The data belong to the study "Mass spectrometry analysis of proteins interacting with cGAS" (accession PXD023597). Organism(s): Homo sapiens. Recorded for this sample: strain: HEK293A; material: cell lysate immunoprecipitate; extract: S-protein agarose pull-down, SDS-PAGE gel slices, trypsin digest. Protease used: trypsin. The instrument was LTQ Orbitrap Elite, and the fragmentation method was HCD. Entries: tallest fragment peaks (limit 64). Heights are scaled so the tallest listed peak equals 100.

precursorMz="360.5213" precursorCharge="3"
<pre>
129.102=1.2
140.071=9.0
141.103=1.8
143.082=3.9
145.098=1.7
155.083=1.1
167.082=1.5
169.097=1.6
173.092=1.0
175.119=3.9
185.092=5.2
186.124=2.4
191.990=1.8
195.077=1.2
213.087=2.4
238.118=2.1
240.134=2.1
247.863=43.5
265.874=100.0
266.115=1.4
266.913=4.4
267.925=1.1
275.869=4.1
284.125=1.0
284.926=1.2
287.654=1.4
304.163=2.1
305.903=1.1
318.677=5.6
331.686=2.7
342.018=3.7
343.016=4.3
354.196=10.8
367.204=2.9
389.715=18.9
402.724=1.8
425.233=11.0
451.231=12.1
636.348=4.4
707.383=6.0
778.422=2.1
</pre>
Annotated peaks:
y1: 175.119
y2: 304.163
y3: 451.231
y4: 636.348
y4++: 318.677
y5: 707.383
y5++: 354.196
y6: 778.422
y6++: 389.715
y7++: 425.233
b2-H2O: 213.087
b3-H2O: 284.125
Rank 1: ETAAAK(cam)FER [90%]
PTMs: carbamidomethylation on K6 | Elemental formula: C46H74N14O16 | Precursor mass error: +1.2 ppm | Bonds covered: 7 of 8 | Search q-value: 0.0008 | Source protein: Ribonuclease pancreatic (RNASE1, P61823) | Protein positions: 28-36 | Residues the ladder does not order: E1-T2